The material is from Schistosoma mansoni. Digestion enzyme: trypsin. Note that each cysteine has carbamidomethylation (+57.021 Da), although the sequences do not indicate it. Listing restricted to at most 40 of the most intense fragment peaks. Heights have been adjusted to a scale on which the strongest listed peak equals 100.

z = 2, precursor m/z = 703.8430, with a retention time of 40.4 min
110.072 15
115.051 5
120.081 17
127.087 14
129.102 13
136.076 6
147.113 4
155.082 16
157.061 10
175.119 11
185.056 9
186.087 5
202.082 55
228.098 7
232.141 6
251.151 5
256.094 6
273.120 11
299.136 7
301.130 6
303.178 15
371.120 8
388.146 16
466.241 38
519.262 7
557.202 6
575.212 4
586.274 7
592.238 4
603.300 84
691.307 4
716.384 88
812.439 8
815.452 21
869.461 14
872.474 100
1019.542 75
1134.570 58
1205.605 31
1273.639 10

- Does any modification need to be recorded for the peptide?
  No, none.

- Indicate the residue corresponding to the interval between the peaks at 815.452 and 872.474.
  Observed 57.022, residue mass 57.021, matched to glycine (G).

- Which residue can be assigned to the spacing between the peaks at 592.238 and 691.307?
  The two peaks differ by 99.069; this matches valine (V), residue mass 99.068.

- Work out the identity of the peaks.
  175.119 y_1 +R, 232.141 y_2 +G, 303.178 y_3 +A, 466.241 y_4 +Y, 603.300 y_5 +H, 716.384 y_6 +I, 815.452 y_7 +V, 872.474 y_8 +G, 1019.542 y_9 +F, 1134.570 y_10 +D, 1205.605 y_11 +A, 202.082 b_2 +SN, 273.120 b_3 +A, 388.146 b_4 +D, 592.238 b_6 +FG, 691.307 b_7 +V, 586.274 y_5-NH3, 185.056 b_2-NH3, 256.094 b_3-NH3, 371.120 b_4-NH3, 575.212 b_6-NH3, 186.087 int. NA, 251.151 int. IH, 301.130 int. HY, 110.072 immonium H, 120.081 immonium F, 136.076 immonium Y

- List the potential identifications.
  {"SNADFGVIHYAGR": "high, 99%"}

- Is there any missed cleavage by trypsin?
  No site was missed.

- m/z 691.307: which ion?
  For m/z 691.307, the assignment is b_7: the first 7 residues (SNADFGV), charge 1+.